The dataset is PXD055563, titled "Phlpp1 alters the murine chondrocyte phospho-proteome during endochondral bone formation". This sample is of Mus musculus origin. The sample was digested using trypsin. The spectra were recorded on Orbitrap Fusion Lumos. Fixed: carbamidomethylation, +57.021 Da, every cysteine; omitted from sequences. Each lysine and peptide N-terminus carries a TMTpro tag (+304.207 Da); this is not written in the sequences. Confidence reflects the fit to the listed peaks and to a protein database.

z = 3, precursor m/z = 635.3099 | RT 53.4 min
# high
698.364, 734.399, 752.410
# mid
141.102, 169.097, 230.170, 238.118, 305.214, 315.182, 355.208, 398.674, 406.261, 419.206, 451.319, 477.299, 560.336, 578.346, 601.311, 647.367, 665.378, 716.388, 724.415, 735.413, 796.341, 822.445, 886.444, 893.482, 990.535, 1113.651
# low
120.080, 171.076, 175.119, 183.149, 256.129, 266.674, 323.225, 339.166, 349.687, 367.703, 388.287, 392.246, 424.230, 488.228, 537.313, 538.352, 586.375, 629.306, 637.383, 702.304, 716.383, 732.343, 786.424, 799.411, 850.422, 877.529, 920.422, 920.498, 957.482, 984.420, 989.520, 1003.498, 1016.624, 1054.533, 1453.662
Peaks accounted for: 175.119 y1; 419.206 y3; 796.341 y6; 398.674 y6++; 984.420 y8; 406.261 b1; 477.299 b2; 578.346 b3; 665.378 b4; 752.410 b5; 920.498 b7; 355.208 y3-CH4SO; 488.228 y4-H3PO4; 601.311 y5-H3PO4; 698.364 y6-H3PO4; 732.343 y6-CH4SO; 349.687 y6-H3PO4++; 799.411 y7-H3PO4; 886.444 y8-H3PO4; 920.422 y8-CH4SO; 957.482 y9-H3PO4; 1054.533 y10-H3PO4; 560.336 b3-H2O; 647.367 b4-H2O; 734.399 b5-H2O; 989.520 b8-H2O; 637.383 a4; 724.415 a5; 629.306 precursor-H2O+++; 141.102 int(PA-CO); 169.097 int(PA); 238.118 int(SPA-H2O); 256.129 int(SPA); 305.214 intact tag
Best candidate: TATSSPASTPLS[+79.9663]PM[+15.9949]R
Chance of being right: 99%
Not ruled out: nothing close
Calculated mass: 1902.9083 Da
Precursor mass error: -0.2 ppm
Matched intensity: 66%
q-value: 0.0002
Protein: Ribosomal RNA processing protein 1 homolog B (Rrp1b, Q91YK2)
Measured neutral mass: 1902.908 Da